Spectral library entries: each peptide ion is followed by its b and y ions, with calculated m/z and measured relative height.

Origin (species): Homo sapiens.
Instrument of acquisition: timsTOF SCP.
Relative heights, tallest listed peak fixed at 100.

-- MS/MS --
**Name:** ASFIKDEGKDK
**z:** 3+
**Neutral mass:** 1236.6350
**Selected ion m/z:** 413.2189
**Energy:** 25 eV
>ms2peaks
262.140 (57) (y2)
390.235 (73) (y3)
410.214 (91) (y7²⁺)
447.256 (77) (y4)
466.756 (100) (y8²⁺)
540.290 (72) (y9²⁺)
576.299 (13) (y5)
583.806 (72) (y10²⁺)
662.351 (35) (b6)
691.326 (61) (y6)
819.421 (72) (y7)
932.505 (24) (y8)

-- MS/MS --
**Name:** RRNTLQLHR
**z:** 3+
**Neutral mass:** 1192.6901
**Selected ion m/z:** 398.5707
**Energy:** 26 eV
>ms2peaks
312.178 (57) (y2)
321.196 (57) (b5²⁺)
384.230 (43) (y6²⁺)
385.225 (81) (b6²⁺)
425.262 (66) (y3)
427.252 (50) (b3)
441.251 (23) (y7²⁺)
441.767 (54) (b7²⁺)
510.297 (98) (b8²⁺)
519.302 (99) (y8²⁺)
553.320 (100) (y4)
641.384 (43) (b5)
666.405 (50) (y5)
767.452 (52) (y6)
769.443 (30) (b6)

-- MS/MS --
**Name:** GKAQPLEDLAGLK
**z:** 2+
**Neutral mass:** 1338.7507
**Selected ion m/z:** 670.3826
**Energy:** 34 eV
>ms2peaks
257.161 (41) (b3)
260.197 (50) (y2)
317.218 (100) (y3)
385.219 (68) (b4)
388.255 (60) (y4)
482.272 (44) (b5)
501.340 (53) (y5)
595.356 (15) (b6)
616.366 (36) (y6)
724.399 (38) (b7)
745.409 (64) (y7)
952.510 (57) (b9)
955.546 (38) (y9)
1083.604 (44) (y10)

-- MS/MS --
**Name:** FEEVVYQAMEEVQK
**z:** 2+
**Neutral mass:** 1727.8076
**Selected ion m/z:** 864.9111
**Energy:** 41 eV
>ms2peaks
374.240 (100) (y3)
503.282 (24) (y4)
632.325 (15) (y5)
763.365 (29) (y6)
834.403 (20) (y7)
966.457 (24) (b8)
1097.497 (28) (b9)
1582.709 (15) (b13)

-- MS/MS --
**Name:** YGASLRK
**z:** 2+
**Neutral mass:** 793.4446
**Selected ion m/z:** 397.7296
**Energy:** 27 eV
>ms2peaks
221.092 (5) (b2)
292.129 (5) (b3)
303.214 (3) (y2)
379.161 (2) (b4)
416.298 (8) (y3)
503.330 (17) (y4)
574.367 (32) (y5)
631.389 (100) (y6)
648.346 (5) (b6)

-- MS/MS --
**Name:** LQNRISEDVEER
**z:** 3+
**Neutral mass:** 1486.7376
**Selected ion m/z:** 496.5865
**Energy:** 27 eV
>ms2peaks
304.162 (48) (y2)
433.204 (100) (y3)
512.294 (70) (b4)
532.273 (36) (y4)
566.783 (11) (y9²⁺)
623.805 (67) (y10²⁺)
625.378 (5) (b5)
647.299 (36) (y5)
687.834 (62) (y11²⁺)
712.410 (67) (b6)
776.342 (40) (y6)
863.374 (69) (y7)
956.480 (28) (b8)
976.458 (33) (y8)

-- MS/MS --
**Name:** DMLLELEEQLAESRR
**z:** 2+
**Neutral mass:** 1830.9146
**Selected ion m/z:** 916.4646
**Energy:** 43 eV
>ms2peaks
331.220 (100) (y2)
360.159 (63) (b3)
418.252 (59) (y3)
547.295 (86) (y4)
602.285 (86) (b5)
1117.560 (70) (y9)
1585.854 (38) (y13)

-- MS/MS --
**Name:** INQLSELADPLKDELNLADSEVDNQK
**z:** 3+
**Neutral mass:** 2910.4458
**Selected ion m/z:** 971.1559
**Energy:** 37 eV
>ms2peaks
356.193 (66) (b3)
504.241 (58) (y4)
556.309 (41) (b5)
603.310 (53) (y5)
616.791 (65) (y11²⁺)
685.352 (30) (b6)
732.352 (48) (y6)
783.904 (62) (b14²⁺)
819.384 (85) (y7)
840.446 (63) (b15²⁺)
869.473 (32) (b8)
897.468 (38) (b16²⁺)
934.411 (66) (y8)
954.010 (100) (b17²⁺)
964.484 (61) (y17²⁺)
984.500 (49) (b9)
989.528 (53) (b18²⁺)
1005.448 (41) (y9)
1057.516 (79) (y19²⁺)
1081.552 (64) (b10)
1114.058 (63) (y20²⁺)
1232.575 (65) (y11)
1342.667 (34) (y24²⁺)